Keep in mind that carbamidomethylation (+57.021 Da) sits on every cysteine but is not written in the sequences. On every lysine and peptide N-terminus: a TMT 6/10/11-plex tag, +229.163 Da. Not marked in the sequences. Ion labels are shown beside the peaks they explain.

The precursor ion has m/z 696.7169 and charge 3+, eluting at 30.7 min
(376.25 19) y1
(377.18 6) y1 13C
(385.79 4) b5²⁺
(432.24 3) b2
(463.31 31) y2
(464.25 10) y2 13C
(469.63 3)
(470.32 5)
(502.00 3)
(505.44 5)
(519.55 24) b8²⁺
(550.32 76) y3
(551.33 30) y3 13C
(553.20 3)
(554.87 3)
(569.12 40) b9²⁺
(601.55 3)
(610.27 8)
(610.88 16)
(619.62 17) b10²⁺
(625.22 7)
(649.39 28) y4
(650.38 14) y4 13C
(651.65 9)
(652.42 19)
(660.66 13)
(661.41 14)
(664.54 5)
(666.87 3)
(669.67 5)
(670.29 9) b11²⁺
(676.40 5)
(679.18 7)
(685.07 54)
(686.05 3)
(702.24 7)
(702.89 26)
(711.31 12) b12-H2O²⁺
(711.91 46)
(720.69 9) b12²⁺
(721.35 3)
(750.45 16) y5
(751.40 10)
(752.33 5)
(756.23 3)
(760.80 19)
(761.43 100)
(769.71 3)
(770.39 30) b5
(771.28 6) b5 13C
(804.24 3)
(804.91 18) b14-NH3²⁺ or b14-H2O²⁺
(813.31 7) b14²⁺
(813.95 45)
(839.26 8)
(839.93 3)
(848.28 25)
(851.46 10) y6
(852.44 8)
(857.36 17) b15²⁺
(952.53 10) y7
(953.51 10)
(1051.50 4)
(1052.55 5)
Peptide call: SDNHSPAVVTTTVSSK
Confidence: 99%
Modified residues: only the fixed ones
Elemental formula: C83[13C]8H152N22[15N]2O31
Mass error: +1.2 ppm
Explained intensity: 46%
Backbone bonds with an ion: 10 of 15
Protein match: Ankyrin repeat domain-containing protein 17 (ANKRD17, O75179)
Protein positions: 1635-1650
Neutral mass: 2087.129 Da
Order not shown by the fragments: S1-D2, N3-S5, P6-V8

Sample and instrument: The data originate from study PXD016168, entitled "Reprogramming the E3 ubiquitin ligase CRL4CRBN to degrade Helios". Sample source (organism): Homo sapiens. Recorded for this sample: run type: fraction series; strain: Jurkat; material: cells; health: T-cell acute lymphoblastic leukemia cell line; time: 4 hours; tmt channels: vehicle (DMSO) x3, ALV1 1 µM, ALV2 1 µM; fraction: 6. Digestion enzyme: trypsin. Instrument: Orbitrap Fusion Lumos; fragmentation: CID. Expect fragment mass errors of up to 0.5 m/z.